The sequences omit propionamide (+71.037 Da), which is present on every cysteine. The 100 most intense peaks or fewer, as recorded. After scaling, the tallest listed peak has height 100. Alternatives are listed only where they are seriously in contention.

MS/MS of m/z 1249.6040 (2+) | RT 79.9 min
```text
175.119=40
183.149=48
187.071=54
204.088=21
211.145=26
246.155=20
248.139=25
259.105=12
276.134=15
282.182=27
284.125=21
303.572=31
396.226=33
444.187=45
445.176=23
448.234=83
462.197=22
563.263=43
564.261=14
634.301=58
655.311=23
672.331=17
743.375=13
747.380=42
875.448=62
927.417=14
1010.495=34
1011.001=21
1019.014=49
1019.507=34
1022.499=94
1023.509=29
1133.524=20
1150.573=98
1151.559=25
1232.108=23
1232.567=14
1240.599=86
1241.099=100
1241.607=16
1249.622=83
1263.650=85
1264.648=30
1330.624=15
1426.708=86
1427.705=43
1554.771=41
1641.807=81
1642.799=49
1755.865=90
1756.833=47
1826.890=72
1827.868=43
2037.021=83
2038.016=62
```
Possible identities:
1) QFGEPLANSQYLQFQLADMAAR	99%
Chemical formula: C111H168N30O34S
Calculated monoisotopic mass: 2497.2060 Da
Mass error: -5.0 ppm
Source protein: Isobutyryl-CoA dehydrogenase, mitochondrial (ACAD8, Q0NXR6)
Peak labels: 175.119 = y1, 183.149 = int. PL-CO, 187.071 = int. GE, 211.145 = int. PL, 246.155 = y2, 248.139 = a2, 259.105 = b2-NH3, 276.134 = b2, 282.182 = int. PLA, 284.125 = int. GEP, 396.226 = int. PLAN, 444.187 = b4-H2O, 445.176 = b4-NH3, 448.234 = y4, 462.197 = b4, 563.263 = y5, 564.261 = y5 13C, 634.301 = y6, 655.311 = b6-NH3, 672.331 = b6, 743.375 = b7, 747.380 = y7, 875.448 = y8, 927.417 = b9-NH3, 1010.495 = y18-NH3²⁺, 1011.001 = y18-NH3²⁺ 13C, 1019.014 = y18²⁺, 1019.507 = y18²⁺ 13C, 1022.499 = y9, 1023.509 = y9 13C, 1133.524 = y10-NH3, 1150.573 = y10, 1240.599 = precursor-H2O²⁺, 1241.099 = precursor-H2O²⁺ 13C, 1241.607 = precursor-H2O²⁺ 13C2, 1263.650 = y11, 1264.648 = y11 13C, 1330.624 = b12-H2O, 1426.708 = y12, 1427.705 = y12 13C, 1554.771 = y13, 1641.807 = y14, 1642.799 = y14 13C, 1755.865 = y15, 1826.890 = y16, 2037.021 = y18, 2038.016 = y18 13C

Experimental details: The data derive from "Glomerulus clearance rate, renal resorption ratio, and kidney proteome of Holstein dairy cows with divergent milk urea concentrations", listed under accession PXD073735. Species sampled: Bos taurus. The proteins were cleaved with trypsin. Acquired on Q Exactive HF.